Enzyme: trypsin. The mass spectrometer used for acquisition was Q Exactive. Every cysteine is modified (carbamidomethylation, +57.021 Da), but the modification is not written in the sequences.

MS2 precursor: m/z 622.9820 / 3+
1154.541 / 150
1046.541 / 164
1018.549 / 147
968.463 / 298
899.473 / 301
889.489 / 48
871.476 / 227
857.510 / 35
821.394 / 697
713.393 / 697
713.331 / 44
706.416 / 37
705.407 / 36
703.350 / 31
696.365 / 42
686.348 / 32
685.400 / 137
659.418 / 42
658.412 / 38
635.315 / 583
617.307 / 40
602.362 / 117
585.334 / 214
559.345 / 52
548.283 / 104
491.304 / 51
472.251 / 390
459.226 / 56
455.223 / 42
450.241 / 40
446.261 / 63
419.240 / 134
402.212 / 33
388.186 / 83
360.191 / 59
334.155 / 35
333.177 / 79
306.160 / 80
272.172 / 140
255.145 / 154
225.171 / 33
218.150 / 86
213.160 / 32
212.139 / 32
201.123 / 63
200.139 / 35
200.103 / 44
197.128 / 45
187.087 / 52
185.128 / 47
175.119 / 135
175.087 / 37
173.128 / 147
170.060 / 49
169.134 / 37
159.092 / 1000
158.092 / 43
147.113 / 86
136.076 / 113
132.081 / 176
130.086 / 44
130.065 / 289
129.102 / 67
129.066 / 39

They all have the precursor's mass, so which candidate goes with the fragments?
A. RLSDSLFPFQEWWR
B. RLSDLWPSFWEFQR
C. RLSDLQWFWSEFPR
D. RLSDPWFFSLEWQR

Choice C, RLSDLQWFWSEFPR.

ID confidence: 99%
Peak assignments: y(1) (175.119), y(2) (272.172), y(3) (419.240), y(4) (548.283), y(5) (635.315), y(6) (821.394), y(7) (968.463), y(8) (1154.541), b(4) (472.251), b(5) (585.334), b(6) (713.393), b(7) (899.473), b(7)^2+ (450.241), b(8) (1046.541), y(1)-NH3 (158.092), y(2)-NH3 (255.145), y(3)-NH3 (402.212), b(4)-NH3 (455.223), b(6)-NH3 (696.365), a(6) (685.400), a(7) (871.476), a(8) (1018.549), precursor-NH3^3+ (617.307), internal LS-CO (173.128), internal LS (201.123), internal WF-CO (306.160), internal WF (334.155), Imm-W (159.092)